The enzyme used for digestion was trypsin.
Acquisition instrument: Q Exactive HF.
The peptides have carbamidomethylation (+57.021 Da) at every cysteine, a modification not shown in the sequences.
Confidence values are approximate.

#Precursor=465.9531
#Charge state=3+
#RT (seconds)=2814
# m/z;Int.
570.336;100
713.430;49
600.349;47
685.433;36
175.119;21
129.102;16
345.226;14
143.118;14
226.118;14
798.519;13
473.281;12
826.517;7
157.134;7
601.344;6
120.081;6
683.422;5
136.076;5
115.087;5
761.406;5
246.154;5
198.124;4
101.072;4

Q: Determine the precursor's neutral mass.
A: Applying (m/z − 1.00728) × 3 yields 1394.837 Da.

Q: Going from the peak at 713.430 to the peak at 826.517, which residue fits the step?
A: With a residue mass of 113.084, leucine or isoleucine (L/I) matches the gap of 113.087.

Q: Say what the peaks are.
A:
- 175.119: y1
- 246.154: y2
- 345.226: y3
- 473.281: y4
- 570.336: y5
- 683.422: y6
- 600.349: b6
- 713.430: b7
- 826.517: b8
- 685.433: a7
- 798.519: a8
- 198.124: int(PQ-CO)
- 226.118: int(PQ)
- 101.072: imm. Q

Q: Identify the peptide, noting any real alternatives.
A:
- RLTATGILPQVAR, 99%

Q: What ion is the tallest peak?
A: Assignment for m/z 570.336: y5, i.e. the last 5 residues (PQVAR), charge 1+.

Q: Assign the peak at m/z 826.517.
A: What appears at m/z 826.517 is b8, namely the first 8 residues (RLTATGIL), charge 1+.

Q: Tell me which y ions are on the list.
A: y1, y2, y3, y4, y5 and y6.

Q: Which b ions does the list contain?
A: b6, b7 and b8.